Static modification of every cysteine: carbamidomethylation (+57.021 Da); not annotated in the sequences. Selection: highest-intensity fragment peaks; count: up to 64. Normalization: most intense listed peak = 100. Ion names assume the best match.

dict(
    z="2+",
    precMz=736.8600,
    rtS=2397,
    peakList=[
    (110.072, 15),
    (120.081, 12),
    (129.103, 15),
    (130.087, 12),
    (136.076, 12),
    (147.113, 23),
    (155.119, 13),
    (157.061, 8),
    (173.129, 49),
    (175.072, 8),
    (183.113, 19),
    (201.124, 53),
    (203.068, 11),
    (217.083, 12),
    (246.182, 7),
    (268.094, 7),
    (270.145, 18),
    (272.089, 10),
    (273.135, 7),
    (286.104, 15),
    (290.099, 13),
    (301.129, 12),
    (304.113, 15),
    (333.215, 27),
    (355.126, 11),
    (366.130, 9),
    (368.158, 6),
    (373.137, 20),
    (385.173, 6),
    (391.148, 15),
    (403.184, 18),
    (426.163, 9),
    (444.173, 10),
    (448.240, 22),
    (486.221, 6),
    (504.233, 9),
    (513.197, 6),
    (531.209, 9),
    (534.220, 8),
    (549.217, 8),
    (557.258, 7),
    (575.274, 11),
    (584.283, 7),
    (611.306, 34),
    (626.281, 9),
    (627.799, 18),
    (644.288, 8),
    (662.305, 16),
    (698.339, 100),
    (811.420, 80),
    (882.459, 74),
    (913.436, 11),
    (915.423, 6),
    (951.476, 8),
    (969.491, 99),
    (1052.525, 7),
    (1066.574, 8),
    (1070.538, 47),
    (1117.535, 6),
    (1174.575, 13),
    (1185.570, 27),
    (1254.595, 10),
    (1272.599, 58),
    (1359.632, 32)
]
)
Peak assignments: y1 (147.113), y2 (246.182), y3 (333.215), y4 (448.240), y5 (611.306), y6 (698.339), y7 (811.420), y8 (882.459), y9 (969.491), y10 (1070.538), y11 (1185.570), y12 (1272.599), y13 (1359.632), b2 (201.124), b4 (403.184), b5 (504.233), b7 (662.305), y1-H2O (129.103), y1-NH3 (130.087), y9-H2O (951.476), y10-H2O (1052.525), y11-H2O 2+ (584.283), y12-H2O (1254.595), y12-H2O 2+ (627.799), b2-H2O (183.113), b3-H2O (270.145), b4-H2O (385.173), b5-H2O (486.221), b7-H2O (644.288), a2 (173.129), internal SS-H2O (157.061), internal SS (175.072), internal SD (203.068), internal DT (217.083), internal SSD-H2O (272.089), internal SDT-H2O (286.104), internal SSD (290.099), internal SDT (304.113), internal SYD (366.130), internal SSDT (391.148), imm Y (136.076)
Peptide: LSSDTSALSYDSVK (confidence 90%)
Calculated mass: 1471.7042 Da; Mass error: +0.8 ppm; Cleavages seen: 13 of 13; Protein: C-Jun-amino-terminal kinase-interacting protein 1 (MAPK8IP1, Q9UQF2); Species: Homo sapiens; Residues the ladder does not order: none

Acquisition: Sample organism: Homo sapiens. These are HCD spectra.